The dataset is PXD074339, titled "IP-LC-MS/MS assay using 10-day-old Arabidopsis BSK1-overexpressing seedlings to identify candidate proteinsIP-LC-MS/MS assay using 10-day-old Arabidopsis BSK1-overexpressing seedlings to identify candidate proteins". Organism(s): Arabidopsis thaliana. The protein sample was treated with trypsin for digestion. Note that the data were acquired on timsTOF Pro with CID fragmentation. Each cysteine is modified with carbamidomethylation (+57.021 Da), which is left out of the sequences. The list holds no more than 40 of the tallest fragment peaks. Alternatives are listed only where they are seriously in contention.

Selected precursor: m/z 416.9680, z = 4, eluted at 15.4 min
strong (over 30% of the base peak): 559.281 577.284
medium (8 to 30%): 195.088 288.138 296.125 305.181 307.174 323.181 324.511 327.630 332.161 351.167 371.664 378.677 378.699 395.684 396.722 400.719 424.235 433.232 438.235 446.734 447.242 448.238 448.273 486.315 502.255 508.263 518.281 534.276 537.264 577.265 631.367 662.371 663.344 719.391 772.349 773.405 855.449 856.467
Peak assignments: 448.238 (y3+ +WSR); 577.265 (y4+ +E); 773.405 (y6+ +PV); 195.088 (b2+ +HG); 323.181 (b3+ +K); 534.276 (b5+ +PN); 332.161 (b6++ +E); 446.734 (b8++ +KT)
Assignment: HGKPNEKTPVEWSR (0.99)
Modified residues: none
Calculated mass: 1663.8431 Da
Backbone bonds with an ion: 7 of 13
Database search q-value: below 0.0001
Precursor neutral mass: 1663.843 Da
Stretches of unproven order: H1-G2, P4-N5, K7-T8, P9-V10, W12-R14